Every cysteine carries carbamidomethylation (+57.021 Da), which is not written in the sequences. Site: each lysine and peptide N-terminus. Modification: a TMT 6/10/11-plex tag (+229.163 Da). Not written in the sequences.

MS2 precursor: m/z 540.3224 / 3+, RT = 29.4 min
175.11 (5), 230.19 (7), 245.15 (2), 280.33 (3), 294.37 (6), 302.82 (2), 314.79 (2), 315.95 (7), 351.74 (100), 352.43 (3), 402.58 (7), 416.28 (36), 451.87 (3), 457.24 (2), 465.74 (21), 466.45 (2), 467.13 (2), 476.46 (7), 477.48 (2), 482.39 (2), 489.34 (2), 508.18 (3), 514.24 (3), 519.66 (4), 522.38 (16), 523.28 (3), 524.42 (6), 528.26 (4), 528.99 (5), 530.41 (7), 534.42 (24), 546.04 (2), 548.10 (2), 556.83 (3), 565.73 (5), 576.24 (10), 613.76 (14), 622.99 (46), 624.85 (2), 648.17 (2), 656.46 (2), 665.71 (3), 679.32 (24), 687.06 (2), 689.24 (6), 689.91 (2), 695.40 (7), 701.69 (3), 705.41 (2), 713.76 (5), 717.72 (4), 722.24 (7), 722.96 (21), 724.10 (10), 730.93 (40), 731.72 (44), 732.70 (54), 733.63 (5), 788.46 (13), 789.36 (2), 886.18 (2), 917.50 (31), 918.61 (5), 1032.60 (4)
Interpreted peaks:
175.11,y1+
489.34,y4+
576.24,y5+
788.46,y7+
917.50,y8+
1032.60,y9+
351.74,b2++
416.28,b3++
465.74,b4++
522.38,b5++
622.99,b7++
679.32,b8++
722.96,b9++
613.76,b7-H2O++
534.42,prec-H2O+++
789.36,y7+ 13C
918.61,y8+ 13C
Rank 1: KDEVISNLSR, probability 99%
Mods: only the fixed ones | Molecular formula: C64[13C]8H125N17[15N]2O22 | Error: -0.1 ppm | Cleavages seen: 9 of 9 | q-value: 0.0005 | Species: Mus musculus | Measured neutral mass: 1617.945 Da

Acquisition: Species listed for the study: Homo sapiens and Mus musculus. Experimental condition: material: sorted blood reticulocytes; method: TMT multiplexed, SPS-MS3 with FAIMS; fraction: BPRP fraction 11. Digested with trypsin. Fragment ions were generated by CID. Low-resolution MS/MS; allow 0.5 m/z on fragment masses.